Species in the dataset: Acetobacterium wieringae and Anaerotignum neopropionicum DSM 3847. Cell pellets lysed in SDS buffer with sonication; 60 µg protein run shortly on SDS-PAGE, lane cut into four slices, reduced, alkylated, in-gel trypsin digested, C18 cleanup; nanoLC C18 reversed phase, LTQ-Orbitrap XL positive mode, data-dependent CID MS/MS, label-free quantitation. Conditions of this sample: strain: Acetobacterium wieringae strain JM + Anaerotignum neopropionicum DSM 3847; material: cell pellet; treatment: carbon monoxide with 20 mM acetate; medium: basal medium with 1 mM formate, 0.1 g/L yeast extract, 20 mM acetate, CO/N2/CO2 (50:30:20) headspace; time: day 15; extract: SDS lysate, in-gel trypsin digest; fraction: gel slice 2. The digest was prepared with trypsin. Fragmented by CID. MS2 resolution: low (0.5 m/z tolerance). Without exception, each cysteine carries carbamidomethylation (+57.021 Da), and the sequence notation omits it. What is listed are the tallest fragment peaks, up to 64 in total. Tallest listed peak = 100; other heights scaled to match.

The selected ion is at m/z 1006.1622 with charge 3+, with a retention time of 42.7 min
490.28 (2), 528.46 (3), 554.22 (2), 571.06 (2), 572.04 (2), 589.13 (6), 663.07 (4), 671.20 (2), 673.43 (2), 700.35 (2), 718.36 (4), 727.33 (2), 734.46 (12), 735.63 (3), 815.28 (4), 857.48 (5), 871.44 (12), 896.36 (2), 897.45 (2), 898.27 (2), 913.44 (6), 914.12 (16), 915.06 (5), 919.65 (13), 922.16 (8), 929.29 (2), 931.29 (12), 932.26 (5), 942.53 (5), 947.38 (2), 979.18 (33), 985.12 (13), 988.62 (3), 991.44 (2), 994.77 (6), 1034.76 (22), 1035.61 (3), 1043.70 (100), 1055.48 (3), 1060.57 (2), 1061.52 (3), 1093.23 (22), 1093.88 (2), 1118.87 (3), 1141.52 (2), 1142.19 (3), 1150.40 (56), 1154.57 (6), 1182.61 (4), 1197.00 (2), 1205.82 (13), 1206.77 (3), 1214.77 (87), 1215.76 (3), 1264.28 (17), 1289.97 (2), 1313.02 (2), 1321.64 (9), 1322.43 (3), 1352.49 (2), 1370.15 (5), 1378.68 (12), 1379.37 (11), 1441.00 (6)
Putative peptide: FINDVENVENEM(+15.99)LEGIVLAHPEYVAR
Match confidence: firm, 99%
Mods: oxidation on M12
Elemental formula: C133H206N34O44S
Theoretical neutral mass: 3015.4648 Da
Precursor mass error: -0.0 ppm
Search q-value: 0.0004
Protein's organism: Acetobacterium wieringae
Observed mass: 3015.465 Da
Stretches of unproven order: F1-I2, M12-I16, P21-R26
Fragment matches: b5 (589.13); b6-H2O (700.35); y6 (734.46); y6 M+1 (735.63); b7-NH3 (815.28); y15^2 (857.48); y7 (871.44); y24^3 (919.65); y16^2 (922.16); b8 (931.29); b8 M+1 (932.26); y8 (942.53); y17^2 (979.18); y18-H2O^2 (1034.76); y18^2 (1043.70); y9 (1055.48); b9 (1060.57); y19^2 (1093.23); b20^2 (1142.19); y20^2 (1150.40); y10 (1154.57); y21-H2O^2 (1205.82); y21^2 (1214.77); y22^2 (1264.28); y23^2 (1321.64); y24^2 (1378.68)